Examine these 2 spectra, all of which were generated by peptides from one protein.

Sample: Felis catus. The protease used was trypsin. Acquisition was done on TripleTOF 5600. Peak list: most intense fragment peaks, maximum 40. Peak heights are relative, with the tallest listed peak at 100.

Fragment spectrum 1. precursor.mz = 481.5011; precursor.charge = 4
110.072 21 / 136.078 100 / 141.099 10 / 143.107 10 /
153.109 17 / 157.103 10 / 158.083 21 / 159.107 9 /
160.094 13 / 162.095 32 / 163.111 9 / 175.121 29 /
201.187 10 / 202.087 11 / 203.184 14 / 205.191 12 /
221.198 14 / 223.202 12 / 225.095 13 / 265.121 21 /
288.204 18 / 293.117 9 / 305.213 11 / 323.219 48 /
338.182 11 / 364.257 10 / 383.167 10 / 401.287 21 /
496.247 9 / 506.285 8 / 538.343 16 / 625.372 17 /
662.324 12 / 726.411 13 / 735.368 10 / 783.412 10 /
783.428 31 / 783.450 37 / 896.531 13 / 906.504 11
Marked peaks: 175.121 y1 | 288.204 y2 | 401.287 y3 | 538.343 y4 | 625.372 y5 | 783.450 y7 | 896.531 y8 | 338.182 internal SHL | 383.167 internal GTSH | 110.072 H immonium | 136.078 Y immonium | 305.213 intact tag
Leading candidate: [iTRAQ8plex]-YEDSNNLGTSHLLR (99%)

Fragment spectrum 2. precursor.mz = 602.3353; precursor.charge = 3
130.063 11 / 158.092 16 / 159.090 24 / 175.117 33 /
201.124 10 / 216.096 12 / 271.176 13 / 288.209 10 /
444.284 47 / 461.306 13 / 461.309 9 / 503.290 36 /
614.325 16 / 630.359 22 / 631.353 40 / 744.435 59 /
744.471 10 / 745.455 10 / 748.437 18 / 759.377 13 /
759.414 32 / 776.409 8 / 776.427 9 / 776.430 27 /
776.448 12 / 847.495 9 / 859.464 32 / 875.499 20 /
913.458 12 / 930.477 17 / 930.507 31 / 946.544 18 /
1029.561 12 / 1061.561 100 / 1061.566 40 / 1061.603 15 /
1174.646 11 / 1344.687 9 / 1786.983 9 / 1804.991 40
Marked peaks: 175.117 y1 | 503.290 y4 | 631.353 y5 | 744.435 y6 | 859.464 y7 | 930.507 y8 | 1029.561 y9 | 1344.687 y11 | 461.309 b1 | 776.430 b3 | 875.499 b4 | 946.544 b5 | 1061.566 b6 | 1174.646 b7 | 759.414 b10++ | 158.092 y1-NH3 | 271.176 y2-NH3 | 614.325 y5-NH3 | 913.458 y8-NH3 | 630.359 b2-NH3 | 748.437 a3 | 1804.991 precursor | 216.096 internal QS | 159.090 W immonium
Leading candidate: [iTRAQ8plex]-RWEVADLQSQLR (99%)

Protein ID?
Ubiquinol-cytochrome c reductase core protein 2 (UQCRC2, A0ABI7YQ76).

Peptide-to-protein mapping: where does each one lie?
YEDSNNLGTSHLLR (71-84), RWEVADLQSQLR (148-159).

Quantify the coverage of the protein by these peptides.
The covered part amounts to 26 of 453 residues (6%).